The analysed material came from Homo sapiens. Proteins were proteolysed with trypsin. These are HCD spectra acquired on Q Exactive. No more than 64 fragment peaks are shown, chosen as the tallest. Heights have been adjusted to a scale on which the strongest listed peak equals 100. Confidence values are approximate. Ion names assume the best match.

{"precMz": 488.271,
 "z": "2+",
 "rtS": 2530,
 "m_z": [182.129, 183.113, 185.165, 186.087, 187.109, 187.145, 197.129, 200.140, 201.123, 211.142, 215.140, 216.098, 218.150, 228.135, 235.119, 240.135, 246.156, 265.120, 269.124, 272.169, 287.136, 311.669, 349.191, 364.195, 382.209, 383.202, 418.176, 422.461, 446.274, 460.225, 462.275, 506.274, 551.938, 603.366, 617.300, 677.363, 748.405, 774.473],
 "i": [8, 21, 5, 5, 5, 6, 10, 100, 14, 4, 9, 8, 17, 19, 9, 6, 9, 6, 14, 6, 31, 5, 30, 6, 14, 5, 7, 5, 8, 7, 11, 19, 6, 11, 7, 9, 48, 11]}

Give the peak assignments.
- y2 +AK, 218.15
- y3 +M, 349.19
- y4 +L, 462.28
- y6 +NT, 677.36
- y7 +A, 748.41
- b2 +NI, 228.14
- y2-NH3, 201.12
- a2, 200.14
- internal AN, 186.09
- internal TL-CO, 187.15
- internal TL-H2O, 197.13
- internal TL, 215.14
- internal NT, 216.10
- internal ANT-H2O, 269.12
- internal ANT, 287.14
- internal NTLM, 460.23

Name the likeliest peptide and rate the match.
NIANTLMAK
Confidence: confident

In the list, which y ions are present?
y2, y3, y4, y6 and y7.

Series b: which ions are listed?
b2.

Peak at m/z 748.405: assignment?
m/z 748.405 represents y7, namely the last 7 residues (ANTLMAK), charge 1+.

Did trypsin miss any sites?
No missed sites.